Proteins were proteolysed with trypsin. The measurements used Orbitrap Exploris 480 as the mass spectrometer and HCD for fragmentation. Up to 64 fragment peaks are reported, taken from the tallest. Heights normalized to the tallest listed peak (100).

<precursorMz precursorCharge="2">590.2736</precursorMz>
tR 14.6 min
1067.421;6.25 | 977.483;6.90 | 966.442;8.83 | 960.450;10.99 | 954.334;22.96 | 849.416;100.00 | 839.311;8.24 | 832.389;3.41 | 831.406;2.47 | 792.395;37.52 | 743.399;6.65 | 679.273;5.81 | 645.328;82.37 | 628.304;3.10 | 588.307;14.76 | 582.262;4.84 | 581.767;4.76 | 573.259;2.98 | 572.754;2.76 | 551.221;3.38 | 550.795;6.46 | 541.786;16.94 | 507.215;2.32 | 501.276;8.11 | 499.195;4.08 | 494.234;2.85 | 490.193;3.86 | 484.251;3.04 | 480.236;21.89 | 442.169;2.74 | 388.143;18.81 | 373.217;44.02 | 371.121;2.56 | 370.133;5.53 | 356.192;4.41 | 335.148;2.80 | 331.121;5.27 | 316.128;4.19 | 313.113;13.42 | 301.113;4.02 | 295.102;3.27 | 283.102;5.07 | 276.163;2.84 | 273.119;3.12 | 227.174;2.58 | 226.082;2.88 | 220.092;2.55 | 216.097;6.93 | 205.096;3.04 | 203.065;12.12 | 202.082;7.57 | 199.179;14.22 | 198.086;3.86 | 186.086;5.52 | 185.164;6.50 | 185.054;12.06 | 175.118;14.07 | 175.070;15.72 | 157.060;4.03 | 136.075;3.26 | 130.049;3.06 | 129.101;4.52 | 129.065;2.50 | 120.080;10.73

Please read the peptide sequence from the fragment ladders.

The precursor at m/z 590.2736 with charge 2+ has a neutral mass of 1178.533 Da.

y ions, from the C-terminus, starting at water plus a proton (19.018):
y1 175.118: +156.100 = R
y2 276.163: +101.045 = T
y3 373.217: +97.054 = P
y4 501.276: +128.059 = Q
y5 588.307: +87.031 = S
y6 645.328: +57.021 = G
y7 792.395: +147.067 = F
y8 849.416: +57.021 = G
y9 977.483: +128.067 = Q
Last y ion to whole peptide (MH+): 202.06 = a gap (could be D + S, in either order)

b ladder, read from the N-terminal end, beginning with a proton (1.007):
b2 203.065: +202.058 = a gap (could be A + M, or D + S, in either order)
b3 331.121: +128.056 = Q
b4 388.143: +57.022 = G

These steps get as far as <202.058>QGFGSQPTR, leaving the gaps open.

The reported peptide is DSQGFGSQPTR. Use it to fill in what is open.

DS accounts for the 202.058 gap (calc. 202.059).
The peptide's calculated mass is 1178.532 Da.

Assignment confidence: 0.99
Explained peaks:
849.416  y8+
645.328  y6+
373.217  y3+
792.395  y7+
480.236  y9-H2O++
388.143  b4+
175.070  a2+
588.307  y5+
175.118  y1+
313.113  b3-H2O+
203.065  b2+
185.054  b2-H2O+
960.450  y9-NH3+
120.080  imm F
501.276  y4+
216.097  internal SQ
977.483  y9+
370.133  b4-H2O+
186.086  internal QG
331.121  b3+
356.192  y3-NH3+
198.086  internal SQ-H2O
832.389  y8-NH3+
273.119  internal SQG
628.304  y6-NH3+
205.096  internal GF
484.251  y4-NH3+
276.163  y2+
371.121  b4-NH3+
831.406  y8-H2O+